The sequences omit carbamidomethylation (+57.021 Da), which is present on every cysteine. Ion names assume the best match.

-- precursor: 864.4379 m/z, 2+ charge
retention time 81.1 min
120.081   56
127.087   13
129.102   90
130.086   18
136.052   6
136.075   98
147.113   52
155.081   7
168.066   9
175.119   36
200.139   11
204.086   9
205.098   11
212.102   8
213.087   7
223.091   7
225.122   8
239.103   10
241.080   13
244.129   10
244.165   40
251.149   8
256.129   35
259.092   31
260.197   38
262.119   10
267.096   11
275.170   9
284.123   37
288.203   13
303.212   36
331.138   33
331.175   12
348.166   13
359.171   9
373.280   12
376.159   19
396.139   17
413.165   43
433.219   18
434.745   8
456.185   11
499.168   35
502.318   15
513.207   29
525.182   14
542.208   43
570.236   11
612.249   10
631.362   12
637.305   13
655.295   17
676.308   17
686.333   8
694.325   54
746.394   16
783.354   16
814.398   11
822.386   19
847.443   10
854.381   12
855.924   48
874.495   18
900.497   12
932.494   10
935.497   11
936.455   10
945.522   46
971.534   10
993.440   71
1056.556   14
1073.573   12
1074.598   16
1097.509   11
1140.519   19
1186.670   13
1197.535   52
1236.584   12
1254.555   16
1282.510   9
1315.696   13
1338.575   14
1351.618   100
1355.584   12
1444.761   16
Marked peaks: 147.11 is y1 +K | 260.20 is y2 +L | 373.28 is y3 +L | 502.32 is y4 +E | 631.36 is y5 +E | 746.39 is y6 +D | 874.50 is y7 +K | 945.52 is y8 +A | 1073.57 is y9 +Q | 1186.67 is y10 +L | 1315.70 is y11 +E | 1444.76 is y12 +E | 155.08 is b1 +[Delta:H(2)C(2)]-Q | 284.12 is b2 +E | 413.17 is b3 +E | 542.21 is b4 +E | 655.30 is b5 +L | 783.35 is b6 +Q | 854.38 is b7 +A | 1097.51 is b9 +KD | 1355.58 is b11 +EE | 129.10 is y1-H2O | 130.09 is y1-NH3 | 1056.56 is y9-NH3 | 267.10 is b2-NH3 | 396.14 is b3-NH3 | 525.18 is b4-NH3 | 1338.58 is b11-NH3 | 127.09 is a1 | 256.13 is a2 | 855.92 is prec-NH3²⁺
ID: [Delta:H(2)C(2)]-QEEELQAKDEELLK (confidence 90%)
Mods: an acetaldehyde adduct on the N-terminus
Theoretical neutral mass: 1726.8625 Da
Share of listed intensity explained: 39%
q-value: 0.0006
Protein's organism: Mus musculus
Residues the ladder does not order: none

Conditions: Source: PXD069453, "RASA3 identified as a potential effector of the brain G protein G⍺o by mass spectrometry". The sample derives from Mus musculus. Experimental condition: material: whole brain lysate immunoprecipitate; treatment: anti-Gαo IP, GTPγS; dose: 100 µM nucleotide; extract: gel plug in-gel tryptic digest. The protein sample was treated with trypsin for digestion. Measured on Q Exactive Plus (HCD).